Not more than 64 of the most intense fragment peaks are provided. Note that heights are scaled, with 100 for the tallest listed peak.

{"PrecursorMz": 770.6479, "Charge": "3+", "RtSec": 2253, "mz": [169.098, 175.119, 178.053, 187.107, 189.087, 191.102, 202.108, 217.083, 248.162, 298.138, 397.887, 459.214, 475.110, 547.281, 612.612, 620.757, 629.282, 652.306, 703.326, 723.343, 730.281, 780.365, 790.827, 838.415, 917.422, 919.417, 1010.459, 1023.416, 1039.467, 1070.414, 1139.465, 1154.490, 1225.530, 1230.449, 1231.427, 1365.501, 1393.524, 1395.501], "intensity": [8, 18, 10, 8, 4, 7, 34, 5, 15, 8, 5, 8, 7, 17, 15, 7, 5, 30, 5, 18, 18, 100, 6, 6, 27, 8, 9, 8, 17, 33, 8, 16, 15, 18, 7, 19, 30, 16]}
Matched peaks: 175.119 is y1, 652.306 is y5, 723.343 is y6, 780.365 is y7, 917.422 is y8, 459.214 is y8 2+, 620.757 is y10 2+, 790.827 is y13 2+, 475.110 is b4, 730.281 is b6, 1070.414 is b9, 1230.449 is b10, 1393.524 is b11, 189.087 is int. TD-CO, 217.083 is int. TD
Ranking: {"C(pyrocam)TDDVRPQDC(cam)YHGAGEQYR": "more likely than not"}

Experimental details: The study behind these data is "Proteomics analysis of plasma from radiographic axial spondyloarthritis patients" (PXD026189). Source species: Homo sapiens. Sample details: material: depleted plasma; treatment: adalimumab; clinical group: axial spondyloarthritis, non-responder. The protein sample was treated with trypsin for digestion. Source instrument: Q Exactive HF.